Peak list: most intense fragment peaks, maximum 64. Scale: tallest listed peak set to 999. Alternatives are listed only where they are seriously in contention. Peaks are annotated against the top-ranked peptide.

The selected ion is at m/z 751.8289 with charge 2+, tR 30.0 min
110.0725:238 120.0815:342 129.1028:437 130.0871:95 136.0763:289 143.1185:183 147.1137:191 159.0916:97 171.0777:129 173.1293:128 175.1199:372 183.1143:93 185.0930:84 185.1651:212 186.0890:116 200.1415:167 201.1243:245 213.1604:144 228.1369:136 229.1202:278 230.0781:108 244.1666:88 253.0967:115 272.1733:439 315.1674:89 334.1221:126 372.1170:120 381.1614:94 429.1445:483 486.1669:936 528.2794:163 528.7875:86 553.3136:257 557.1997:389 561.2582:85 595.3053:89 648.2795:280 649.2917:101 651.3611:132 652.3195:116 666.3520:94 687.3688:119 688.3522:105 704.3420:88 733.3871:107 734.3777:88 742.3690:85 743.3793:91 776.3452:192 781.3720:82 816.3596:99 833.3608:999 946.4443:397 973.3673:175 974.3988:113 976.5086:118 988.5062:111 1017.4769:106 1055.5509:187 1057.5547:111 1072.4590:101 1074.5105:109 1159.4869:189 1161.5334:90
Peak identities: 175.1199: y1 | 186.0890: GGA internal | 228.1369: IGG internal | 272.1733: y2 | 429.1445: b4 | 486.1669: b5 | 557.1997: b6 | 648.2795: y5 | 776.3452: y6 | 833.3608: y7 | 946.4443: y8 | 1017.4769: y9 | 1074.5105: y10
First choice: C(pyrocam)DIGGALGQSC(cam)EPR
Chance of being right: 0.70
Not ruled out: another sequence or form (prob. 0.30)

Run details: The sample originates from Homo sapiens. Conditions of this sample: material: kidney biopsy, formalin-fixed paraffin-embedded; clinical group: focal segmental glomerulosclerosis (children). Digest: trypsin. Fragment spectra were generated by HCD and measured on Q Exactive HF.